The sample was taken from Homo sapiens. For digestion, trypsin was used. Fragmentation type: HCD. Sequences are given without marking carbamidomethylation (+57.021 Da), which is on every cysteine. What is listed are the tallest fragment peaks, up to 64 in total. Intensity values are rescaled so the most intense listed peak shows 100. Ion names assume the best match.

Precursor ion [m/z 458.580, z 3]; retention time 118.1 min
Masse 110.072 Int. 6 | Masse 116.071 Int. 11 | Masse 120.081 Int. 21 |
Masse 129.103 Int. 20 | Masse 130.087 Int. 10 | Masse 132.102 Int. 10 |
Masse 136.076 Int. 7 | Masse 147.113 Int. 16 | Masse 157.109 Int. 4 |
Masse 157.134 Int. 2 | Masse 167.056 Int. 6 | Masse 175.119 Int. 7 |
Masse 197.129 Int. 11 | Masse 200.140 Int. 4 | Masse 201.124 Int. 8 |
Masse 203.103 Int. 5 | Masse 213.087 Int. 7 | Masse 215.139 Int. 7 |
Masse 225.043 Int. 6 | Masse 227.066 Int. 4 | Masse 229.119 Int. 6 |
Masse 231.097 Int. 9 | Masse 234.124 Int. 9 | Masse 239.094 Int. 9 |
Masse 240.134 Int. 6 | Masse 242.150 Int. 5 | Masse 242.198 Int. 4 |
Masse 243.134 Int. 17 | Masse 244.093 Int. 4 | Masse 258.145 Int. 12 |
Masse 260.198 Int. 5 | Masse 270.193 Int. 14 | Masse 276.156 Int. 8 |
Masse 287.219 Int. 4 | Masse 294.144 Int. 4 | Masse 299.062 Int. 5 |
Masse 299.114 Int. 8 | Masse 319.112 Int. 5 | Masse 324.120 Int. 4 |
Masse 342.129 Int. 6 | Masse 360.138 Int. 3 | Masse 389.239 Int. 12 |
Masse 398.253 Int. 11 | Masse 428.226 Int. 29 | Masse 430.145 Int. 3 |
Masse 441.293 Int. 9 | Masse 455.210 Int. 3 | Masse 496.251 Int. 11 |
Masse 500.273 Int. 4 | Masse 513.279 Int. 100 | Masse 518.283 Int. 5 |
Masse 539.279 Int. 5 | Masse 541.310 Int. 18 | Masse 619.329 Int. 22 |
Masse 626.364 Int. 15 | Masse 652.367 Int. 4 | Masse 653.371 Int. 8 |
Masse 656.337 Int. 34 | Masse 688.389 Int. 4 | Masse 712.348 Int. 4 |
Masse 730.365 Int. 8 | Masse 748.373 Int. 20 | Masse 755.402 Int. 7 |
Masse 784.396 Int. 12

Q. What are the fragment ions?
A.
y1 +K	147.113
y2 +E	276.156
y3 +L	389.239
y4 +E	518.283
y5 +T	619.329
y6 +E	748.373
b2 +RI	270.193
b3 +Q	398.253
b4 +D	513.279
b5 +L	626.364
b6 +E	755.402
y1-H2O	129.103
y1-NH3	130.087
y2-H2O	258.145
y4-H2O	500.273
y6-H2O	730.365
b4-NH3	496.251
a2	242.198
internal DL-CO	201.124
internal ET-CO	203.103
internal ET-H2O	213.087
internal LE-CO	215.139
internal DL	229.119
internal ET	231.097
internal IQ	242.150
internal LE	243.134
internal QD	244.093
internal ETE-H2O	342.129
internal ETE	360.138

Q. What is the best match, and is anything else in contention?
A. RIQDLETELEK (confident, 99%)

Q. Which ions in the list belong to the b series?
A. b2, b3, b4, b5 and b6.

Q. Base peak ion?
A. The ion observed at m/z 513.279 is b4. It represents the first 4 residues (RIQD), charge 1+.

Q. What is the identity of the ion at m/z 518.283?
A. m/z 518.283 represents y4, namely the last 4 residues (ELEK), charge 1+.